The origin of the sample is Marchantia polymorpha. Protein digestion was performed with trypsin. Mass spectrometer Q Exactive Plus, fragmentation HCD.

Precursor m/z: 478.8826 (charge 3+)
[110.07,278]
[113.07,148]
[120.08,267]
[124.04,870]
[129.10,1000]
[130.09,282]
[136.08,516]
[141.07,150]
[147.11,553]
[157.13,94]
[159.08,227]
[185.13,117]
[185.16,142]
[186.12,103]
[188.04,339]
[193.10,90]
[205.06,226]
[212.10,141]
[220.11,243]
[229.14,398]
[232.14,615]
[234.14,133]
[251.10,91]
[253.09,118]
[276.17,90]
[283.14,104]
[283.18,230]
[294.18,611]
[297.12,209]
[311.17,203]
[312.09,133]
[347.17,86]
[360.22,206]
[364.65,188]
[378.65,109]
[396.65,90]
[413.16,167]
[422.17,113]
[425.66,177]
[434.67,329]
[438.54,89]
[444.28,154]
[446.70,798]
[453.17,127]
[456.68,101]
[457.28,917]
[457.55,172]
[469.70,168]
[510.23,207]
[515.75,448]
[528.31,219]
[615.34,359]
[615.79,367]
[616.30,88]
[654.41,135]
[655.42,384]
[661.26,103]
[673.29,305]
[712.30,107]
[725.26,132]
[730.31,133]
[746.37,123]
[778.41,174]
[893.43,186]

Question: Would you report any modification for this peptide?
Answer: Yes. Modification list: oxidation on M2.

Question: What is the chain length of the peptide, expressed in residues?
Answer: Its length is 14 residues.

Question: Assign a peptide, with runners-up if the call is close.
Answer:
- GM[Oxidation]AEHDYSAPGGVK - 99%

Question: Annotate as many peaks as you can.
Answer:
m/z 110.07: immonium H
m/z 129.10: y1-H2O
m/z 130.09: y1-NH3
m/z 136.08: immonium Y
m/z 141.07: b2-CH4SO
m/z 147.11: y1
m/z 205.06: b2
m/z 212.10: b3-CH4SO
m/z 229.14: y5²⁺
m/z 283.14: internal APGG
m/z 311.17: internal PGGV
m/z 360.22: y4
m/z 453.17: internal AEHD
m/z 457.28: y5
m/z 457.55: precursor-CH4SO³⁺
m/z 515.75: y10²⁺
m/z 528.31: y6
m/z 615.34: y7
m/z 615.79: y12²⁺
m/z 778.41: y8
m/z 893.43: y9

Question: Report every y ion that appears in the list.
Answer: y1, y4, y5, y6, y7, y8, y9, y10 and y12.

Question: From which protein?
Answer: Lipoxygenase (AXG93_2507s1220, A0A176W5K5), residues 732 to 745.

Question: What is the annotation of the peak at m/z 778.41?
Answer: m/z 778.41 is due to y8, that is, the last 8 residues (YSAPGGVK), charge 1+.